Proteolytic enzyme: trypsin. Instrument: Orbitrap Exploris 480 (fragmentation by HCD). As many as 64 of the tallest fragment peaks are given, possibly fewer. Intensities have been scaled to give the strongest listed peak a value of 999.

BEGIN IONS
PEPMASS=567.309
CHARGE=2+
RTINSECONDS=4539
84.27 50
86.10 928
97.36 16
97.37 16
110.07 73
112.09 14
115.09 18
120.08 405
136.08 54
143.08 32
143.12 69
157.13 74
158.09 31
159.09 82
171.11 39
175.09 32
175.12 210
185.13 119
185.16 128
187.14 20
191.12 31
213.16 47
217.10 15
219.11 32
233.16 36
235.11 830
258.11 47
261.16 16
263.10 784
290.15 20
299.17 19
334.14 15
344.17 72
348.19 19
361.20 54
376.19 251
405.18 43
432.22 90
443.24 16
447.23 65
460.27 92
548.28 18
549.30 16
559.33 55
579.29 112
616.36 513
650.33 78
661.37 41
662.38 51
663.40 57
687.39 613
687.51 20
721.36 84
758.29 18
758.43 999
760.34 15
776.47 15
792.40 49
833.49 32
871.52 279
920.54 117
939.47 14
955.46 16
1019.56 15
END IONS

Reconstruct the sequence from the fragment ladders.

The precursor has m/z 567.309 and charge 2+, which gives a neutral mass of 1132.603 Da.

y series | from C-terminus | start H2O + H+ (19.018):
y1 175.12: +156.10 = R
y2 361.20: +186.08 = W
y3 460.27: +99.07 = V
y4 559.33: +99.06 = V
y5 616.36: +57.03 = G
y6 687.39: +71.03 = A
y7 758.43: +71.04 = A
y8 871.52: +113.09 = L/I
From the last y ion up to MH+: 262.09 = a gap that could be D + F, or M + M

The b ions, taken from the N-terminus, build up from a proton (1.007):
b2 263.10: +262.09 = a gap that could be D + F, or M + M
b3 376.19: +113.09 = L/I
b4 447.23: +71.04 = A

These steps get as far as [262.09]LAAGVVWR, leaving the gaps open. I and L are not distinguished.

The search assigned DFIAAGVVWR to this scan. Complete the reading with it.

- DF: calculated 262.095, observed 262.09
Calculated mass 1132.603 Da; observed 1132.603 Da.

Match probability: 0.99
Annotation: 758.43 -> y7+, 86.10 -> imm L/I, 235.11 -> a2+, 263.10 -> b2+, 687.39 -> y6+, 616.36 -> y5+, 120.08 -> imm F, 871.52 -> y8+, 376.19 -> b3+, 175.12 -> y1+, 185.13 -> internal IA, 460.27 -> y3+, 159.09 -> imm W, 157.13 -> internal IA-CO, 344.17 -> y2-NH3+, 447.23 -> b4+, 559.33 -> y4+, 361.20 -> y2+, 233.16 -> internal FI-CO, 143.08 -> internal AA, 158.09 -> y1-NH3+, 299.17 -> internal AAGV, 348.19 -> a3+, 115.09 -> internal AA-CO, 261.16 -> internal FI, 443.24 -> y3-NH3+, 112.09 -> imm R-NH3
Probable co-eluting peptide: GGSDTTAVAFAAAFGAER (3+, m/z 566.94): 432.22 -> y4+, 579.29 -> y5+, 650.33 -> y6+, 721.36 -> y7+, 760.34 -> b9+, 792.40 -> y8+, 939.47 -> y9+